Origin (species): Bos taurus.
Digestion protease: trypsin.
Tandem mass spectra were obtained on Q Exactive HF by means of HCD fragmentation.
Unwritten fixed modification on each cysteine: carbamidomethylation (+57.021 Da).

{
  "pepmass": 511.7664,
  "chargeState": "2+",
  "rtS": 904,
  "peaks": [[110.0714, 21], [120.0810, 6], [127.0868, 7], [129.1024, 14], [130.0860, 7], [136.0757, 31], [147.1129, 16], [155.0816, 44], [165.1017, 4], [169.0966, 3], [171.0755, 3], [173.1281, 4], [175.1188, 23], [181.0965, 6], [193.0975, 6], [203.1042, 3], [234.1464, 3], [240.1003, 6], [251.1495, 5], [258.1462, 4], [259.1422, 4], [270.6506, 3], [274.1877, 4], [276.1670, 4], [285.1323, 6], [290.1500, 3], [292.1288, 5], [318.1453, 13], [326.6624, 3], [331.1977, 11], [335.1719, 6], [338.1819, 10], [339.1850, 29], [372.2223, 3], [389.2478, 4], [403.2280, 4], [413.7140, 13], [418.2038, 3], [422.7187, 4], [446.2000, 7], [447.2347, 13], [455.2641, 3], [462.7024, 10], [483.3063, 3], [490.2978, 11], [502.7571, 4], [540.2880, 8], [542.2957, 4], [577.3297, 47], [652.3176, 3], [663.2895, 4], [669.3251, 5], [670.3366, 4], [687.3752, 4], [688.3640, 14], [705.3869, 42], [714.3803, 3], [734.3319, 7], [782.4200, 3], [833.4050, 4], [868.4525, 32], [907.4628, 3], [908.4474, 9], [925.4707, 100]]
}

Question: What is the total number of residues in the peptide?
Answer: The peptide has 9 residues.

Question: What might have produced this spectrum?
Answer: PGYQSTLTR
Match probability: 99%
Could also be: n/a

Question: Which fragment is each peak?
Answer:
| m/z | ion |
|---|---|
| 127.0868 | a2 |
| 136.0757 | Imm-Y |
| 155.0816 | b2 |
| 175.1188 | y1 |
| 259.1422 | y2-NH3 |
| 276.1670 | y2 |
| 290.1500 | a3 |
| 292.1288 | int(YQ) |
| 318.1453 | b3 |
| 372.2223 | y3-NH3 |
| 389.2478 | y3 |
| 446.2000 | b4 |
| 490.2978 | y4 |
| 502.7571 | precursor-H2O^2 |
| 577.3297 | y5 |
| 687.3752 | y6-H2O |
| 688.3640 | y6-NH3 |
| 705.3869 | y6 |
| 868.4525 | y7 |
| 907.4628 | y8-H2O |
| 908.4474 | y8-NH3 |
| 925.4707 | y8 |

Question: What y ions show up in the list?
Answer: y1, y2, y3, y4, y5, y6, y7 and y8.

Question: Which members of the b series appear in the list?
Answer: b2, b3 and b4.

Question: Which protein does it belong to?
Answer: Fibrillin-1 (FBN1, P98133), residues 517 to 525.